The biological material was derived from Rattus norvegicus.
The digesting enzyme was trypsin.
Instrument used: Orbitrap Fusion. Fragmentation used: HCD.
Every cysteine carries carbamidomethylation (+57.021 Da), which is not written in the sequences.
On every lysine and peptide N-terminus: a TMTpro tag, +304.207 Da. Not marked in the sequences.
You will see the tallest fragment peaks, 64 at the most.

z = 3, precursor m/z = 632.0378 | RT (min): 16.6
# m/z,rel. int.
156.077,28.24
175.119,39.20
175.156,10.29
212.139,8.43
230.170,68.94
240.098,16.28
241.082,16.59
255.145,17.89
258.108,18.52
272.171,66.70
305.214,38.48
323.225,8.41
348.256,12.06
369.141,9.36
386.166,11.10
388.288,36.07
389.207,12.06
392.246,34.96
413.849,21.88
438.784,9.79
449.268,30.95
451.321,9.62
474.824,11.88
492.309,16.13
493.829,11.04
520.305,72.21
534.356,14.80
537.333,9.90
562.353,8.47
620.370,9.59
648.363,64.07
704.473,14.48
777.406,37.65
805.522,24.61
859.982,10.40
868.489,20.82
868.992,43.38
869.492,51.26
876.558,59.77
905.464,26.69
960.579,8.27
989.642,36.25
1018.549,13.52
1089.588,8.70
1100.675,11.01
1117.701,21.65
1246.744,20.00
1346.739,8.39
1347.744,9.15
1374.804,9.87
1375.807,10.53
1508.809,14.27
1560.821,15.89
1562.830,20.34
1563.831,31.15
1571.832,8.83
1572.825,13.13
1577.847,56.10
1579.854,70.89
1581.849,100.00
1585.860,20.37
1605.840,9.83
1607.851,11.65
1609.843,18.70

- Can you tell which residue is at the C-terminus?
  It is arginine (R).

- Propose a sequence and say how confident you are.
  SGAQEQLATKPR
Chance of being right: 0.99
Other possibilities: none in contention

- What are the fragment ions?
  175.119 y1 | 240.098 internal-QE-H2O | 255.145 y2-NH3 | 258.108 internal-QE | 272.171 y2 | 305.214 tag ion | 386.166 internal-QEQ | 392.246 b1 | 438.784 y5++ | 449.268 b2 | 492.309 a3 | 520.305 b3 | 534.356 internal-TK | 620.370 a4 | 648.363 b4 | 704.473 y3 | 777.406 b5 | 805.522 y4 | 876.558 y5 | 905.464 b6 | 989.642 y6 | 1018.549 b7 | 1089.588 b8 | 1100.675 y7-NH3 | 1117.701 y7 | 1246.744 y8 | 1374.804 y9 | 1375.807 y9 iso1

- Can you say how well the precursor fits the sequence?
  Theory gives m/z 632.0382; the error is then -0.7 ppm.